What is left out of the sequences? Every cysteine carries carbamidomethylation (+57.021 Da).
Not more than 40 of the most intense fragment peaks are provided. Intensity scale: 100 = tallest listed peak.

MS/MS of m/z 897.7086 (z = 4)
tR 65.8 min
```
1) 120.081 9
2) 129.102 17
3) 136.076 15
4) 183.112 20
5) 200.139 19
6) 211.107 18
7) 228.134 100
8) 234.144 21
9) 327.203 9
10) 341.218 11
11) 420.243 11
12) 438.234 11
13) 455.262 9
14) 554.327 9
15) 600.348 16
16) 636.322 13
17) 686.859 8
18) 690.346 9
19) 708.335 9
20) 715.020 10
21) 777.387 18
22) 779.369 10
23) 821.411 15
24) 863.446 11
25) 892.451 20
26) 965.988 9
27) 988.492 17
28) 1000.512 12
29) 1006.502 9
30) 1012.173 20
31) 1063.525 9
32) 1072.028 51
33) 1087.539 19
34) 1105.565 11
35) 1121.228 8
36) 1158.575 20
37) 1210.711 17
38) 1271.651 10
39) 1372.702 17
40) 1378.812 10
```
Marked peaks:
- y1-H2O, 129.10
- a2, 200.14
- b2-NH3, 211.11
- b2, 228.13
- y2, 234.14
- int. LNV, 327.20
- b3, 341.22
- y4, 420.24
- b4-NH3, 438.23
- b4, 455.26
- b5, 554.33
- y6, 636.32
- y13²⁺, 686.86
- y20³⁺, 715.02
- y8, 863.45
- y18²⁺, 965.99
- y28³⁺, 988.49
- y9, 1000.51
- y29³⁺, 1012.17
- y20-NH3²⁺, 1063.53
- y20²⁺, 1072.03
- y10, 1087.54
- y11, 1158.58
- y12, 1271.65
- y13, 1372.70
Suggested sequence: LNLNVAPDSHGTLIPDTNETITLASHNISESVSK
Estimated confidence: strong
Modified residues: none; Molecular formula: C153H251N43O56; Calculated mass: 3586.8115 Da; Intensity explained: 70%; Bond coverage: 16 of 33; Protein match: Maestro heat-like repeat-containing protein family member 7 (MROH7, Q68CQ1); Protein's organism: Homo sapiens

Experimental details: The analysed material came from Homo sapiens. Conditions of this sample: material: ejaculated spermatozoa. Proteolysis was carried out with trypsin. Fragmentation technique: HCD.